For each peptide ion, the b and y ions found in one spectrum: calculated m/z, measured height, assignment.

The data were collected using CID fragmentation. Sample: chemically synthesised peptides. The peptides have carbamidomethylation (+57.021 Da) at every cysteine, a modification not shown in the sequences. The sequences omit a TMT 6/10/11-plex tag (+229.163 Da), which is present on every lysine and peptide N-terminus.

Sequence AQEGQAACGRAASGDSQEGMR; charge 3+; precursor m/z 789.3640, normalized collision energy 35
301.207	3	b1
363.181	11	y3
411.674	1	y7^2
429.266	6	b2
440.185	1	y8^2
492.223	1	y4
554.738	3	y11^2
558.308	11	b3
615.330	8	b4
629.812	9	b10^2
661.299	6	y13^2
665.330	4	b11^2
700.849	11	b12^2
707.314	61	y6
741.315	6	y14^2
743.389	16	b5
744.365	13	b13^2
772.875	11	b14^2
776.833	7	y15^2
812.352	1	y16^2
814.426	5	b6
822.341	5	y7
830.389	100	b15^2
873.905	6	b16^2
876.381	1	y17^2
879.362	8	y8
885.463	10	b7
904.892	22	y18^2
937.934	10	b17^2
966.395	9	y9
969.413	9	y19^2
1002.456	27	b18^2
1030.966	14	b19^2
1033.442	9	y20^2
1037.432	6	y10
1045.493	4	b8
1096.487	15	b20^2
1102.515	5	b9
1108.469	13	y11

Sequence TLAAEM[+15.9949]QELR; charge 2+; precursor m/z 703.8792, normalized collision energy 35
288.203	100	y2
331.218	33	b1
444.302	33	b2
515.339	67	b3
586.376	33	b4
692.340	33	y5
715.419	100	b5
963.456	33	y8
1119.555	67	b8

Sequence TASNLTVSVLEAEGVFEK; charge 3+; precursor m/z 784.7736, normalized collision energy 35
331.218	2	b1
376.276	59	y1
469.263	6	y6^2
489.287	8	b3
504.782	2	y7^2
505.318	64	y2
603.330	4	b4
625.845	4	y9^2
652.387	100	y3
675.379	4	y10^2
716.414	11	b5
751.455	28	y4
768.430	19	y12^2
808.477	49	y5
817.462	9	b6
875.495	4	y14^2
916.530	38	b7
932.517	6	y15^2
937.519	17	y6
976.033	2	y16^2
1003.562	8	b8
1008.556	17	y7
1102.631	21	b9
1137.599	9	y8
1215.715	11	b10
1344.757	6	b11
1415.794	2	b12

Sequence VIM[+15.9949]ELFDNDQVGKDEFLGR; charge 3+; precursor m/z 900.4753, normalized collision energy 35
329.239	7	b1
345.224	2	y3
442.323	5	b2
492.293	10	y4
547.314	1	y7^2
575.825	8	y8^2
589.358	3	b3
621.336	44	y5
625.359	4	y9^2
689.388	79	y10^2
718.401	7	b4
736.362	9	y6
746.901	6	y11^2
803.923	100	y12^2
831.485	9	b5
861.436	8	y13^2
934.971	8	y14^2
978.553	5	b6
982.532	5	b13^2
991.513	19	y15^2
1040.045	56	b14^2
1056.034	8	y16^2
1093.580	29	b7
1104.567	11	b15^2
1129.552	8	y17^2
1150.642	9	y8
1178.101	6	b16^2
1186.094	11	y18^2
1207.623	2	b8
1234.643	5	b17^2
1249.710	4	y9
1263.154	11	b18^2
1322.650	31	b9
1377.769	3	y10
1450.708	3	b10
1549.777	2	b11
1606.839	1	y12

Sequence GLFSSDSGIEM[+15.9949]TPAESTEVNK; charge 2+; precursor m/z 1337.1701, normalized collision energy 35
400.276	1	b2
490.319	5	y2
547.344	3	b3
589.387	5	y3
634.376	3	b4
718.430	3	y4
721.408	2	b5
819.477	4	y5
836.435	32	b6
906.509	11	y6
923.467	4	b7
980.489	6	b8
1035.552	4	y7
1093.573	13	b9
1106.589	2	y8
1203.642	30	y9
1222.615	15	b10
1304.690	100	y10
1369.651	4	b11
1451.725	4	y11
1470.698	7	b12
1580.768	4	y12
1638.788	2	b14
1750.873	2	y14
1767.831	4	b15
1837.905	12	y15

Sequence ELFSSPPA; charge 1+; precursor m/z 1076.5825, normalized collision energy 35
359.213	4	b1
472.297	8	b2
619.365	17	b3
706.397	24	b4
793.429	100	b5
890.482	3	b6